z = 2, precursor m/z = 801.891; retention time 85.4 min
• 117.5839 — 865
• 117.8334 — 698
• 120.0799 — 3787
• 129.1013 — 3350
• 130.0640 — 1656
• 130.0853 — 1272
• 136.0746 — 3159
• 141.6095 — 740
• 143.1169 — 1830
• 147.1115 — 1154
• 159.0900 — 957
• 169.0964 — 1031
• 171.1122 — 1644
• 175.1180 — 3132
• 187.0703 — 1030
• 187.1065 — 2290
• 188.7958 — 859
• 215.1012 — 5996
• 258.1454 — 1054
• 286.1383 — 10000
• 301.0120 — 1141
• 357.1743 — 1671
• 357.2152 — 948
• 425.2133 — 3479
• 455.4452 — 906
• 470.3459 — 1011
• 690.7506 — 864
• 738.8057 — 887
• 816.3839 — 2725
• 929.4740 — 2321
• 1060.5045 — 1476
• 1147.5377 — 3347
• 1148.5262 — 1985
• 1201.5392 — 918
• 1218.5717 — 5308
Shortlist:
#1 VDAVASMLYLDYSR (confidence 0.99)
Share of listed intensity explained: 68% | Bond coverage: 9 of 13 | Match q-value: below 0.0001 | From protein: 1,4-alpha-glucan branching enzyme GlgB (glgB, A0A0K2GH17) | Organism: Nitrospira moscoviensis | Measured neutral mass: 1601.767 Da
Assignments: imm(Y) (136.0746); int AV-CO (143.1169); int AV (171.1122); y1 (175.1180); int DA (187.0703); a2 (187.1065); b2 (215.1012); a3 (258.1454); b3 (286.1383); int DAVA (357.1743); y3 (425.2133); y6 (816.3839); y7 (929.4740); y8 (1060.5045); y9 (1147.5377); y10-NH3 (1201.5392); y10 (1218.5717)

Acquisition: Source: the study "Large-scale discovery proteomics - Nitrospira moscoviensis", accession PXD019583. Sample organism: Nitrospira moscoviensis. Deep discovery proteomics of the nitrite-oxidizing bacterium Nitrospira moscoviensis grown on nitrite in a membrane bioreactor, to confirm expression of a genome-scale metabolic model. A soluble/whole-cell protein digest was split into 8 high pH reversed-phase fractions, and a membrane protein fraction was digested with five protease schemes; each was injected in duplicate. Conditions of this sample: run type: fraction series; strain: M-1; genome: NZ_CP011801.1; material: cells; medium: NOB mineral salts medium with nitrite; setting: membrane bioreactor, steady state; extract: soluble protein fraction, high pH reversed-phase fractionated; fraction: high pH fraction 8. enzyme=trypsin. MS used: Q Exactive.